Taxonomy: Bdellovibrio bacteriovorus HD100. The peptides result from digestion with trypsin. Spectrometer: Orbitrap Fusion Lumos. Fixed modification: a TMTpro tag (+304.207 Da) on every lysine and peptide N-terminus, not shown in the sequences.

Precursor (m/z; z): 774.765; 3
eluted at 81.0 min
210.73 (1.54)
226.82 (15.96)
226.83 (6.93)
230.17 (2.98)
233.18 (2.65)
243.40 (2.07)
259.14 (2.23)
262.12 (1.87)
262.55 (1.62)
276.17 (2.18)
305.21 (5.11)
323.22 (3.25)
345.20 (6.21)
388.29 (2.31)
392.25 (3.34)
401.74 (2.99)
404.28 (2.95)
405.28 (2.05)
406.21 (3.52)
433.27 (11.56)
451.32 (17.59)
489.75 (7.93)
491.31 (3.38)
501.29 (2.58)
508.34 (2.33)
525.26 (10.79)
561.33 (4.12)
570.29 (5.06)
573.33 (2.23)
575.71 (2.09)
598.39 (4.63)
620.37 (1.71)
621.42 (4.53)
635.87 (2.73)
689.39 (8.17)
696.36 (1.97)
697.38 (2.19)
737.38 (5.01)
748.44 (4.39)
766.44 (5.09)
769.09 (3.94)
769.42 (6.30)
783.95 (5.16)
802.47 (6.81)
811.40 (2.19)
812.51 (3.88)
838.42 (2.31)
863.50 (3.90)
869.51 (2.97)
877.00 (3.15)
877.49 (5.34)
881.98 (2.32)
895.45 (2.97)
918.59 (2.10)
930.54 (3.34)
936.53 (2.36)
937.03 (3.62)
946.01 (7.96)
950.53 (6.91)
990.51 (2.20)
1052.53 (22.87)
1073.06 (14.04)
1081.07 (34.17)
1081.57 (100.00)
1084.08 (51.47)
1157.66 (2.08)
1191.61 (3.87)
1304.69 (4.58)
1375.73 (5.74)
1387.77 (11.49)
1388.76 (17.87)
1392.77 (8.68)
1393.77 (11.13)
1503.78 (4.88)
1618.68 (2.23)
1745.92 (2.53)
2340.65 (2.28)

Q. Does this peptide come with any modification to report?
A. None to report.

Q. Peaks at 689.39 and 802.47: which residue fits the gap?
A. Spacing 113.08 -> leucine or isoleucine (L/I), residue mass 113.08.

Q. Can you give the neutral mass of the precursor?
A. 2321.273 Da [(m/z − 1.00728) × 3].

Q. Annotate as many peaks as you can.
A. y2 (276.17), y4 (570.29), y8 (1052.53), y11 (1392.77), b1 (433.27), b2 (561.33), b3 (689.39), b4 (802.47), b5 (930.54), b8²⁺ (635.87), b10²⁺ (748.44), b11²⁺ (783.95), b12²⁺ (877.00), b13²⁺ (950.53), y2-NH3 (259.14), y3-NH3 (406.21), y9-NH3 (1191.61), y10-NH3 (1304.69), y11-NH3 (1375.73), y12-NH3 (1503.78), a1 (405.28), prec-NH3³⁺ (769.09), intact tag (305.21), prec-NH3³⁺ isotope (769.42), b12²⁺ isotope (877.49), y11 isotope (1393.77)

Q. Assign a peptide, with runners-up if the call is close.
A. QQQIQALRPQAWFFTR (secure)

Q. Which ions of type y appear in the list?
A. y2, y4, y8 and y11.

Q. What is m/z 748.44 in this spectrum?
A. m/z 748.44 corresponds to b10²⁺, i.e. the first 10 residues (QQQIQALRPQ), charge 2+.

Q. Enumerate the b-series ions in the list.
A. b1, b2, b3, b4, b5, b8, b10, b11, b12 and b13.

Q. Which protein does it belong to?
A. MutS-like mismatch repair protein, ATPases (mutS, Q6MJ71), residues 178 to 193.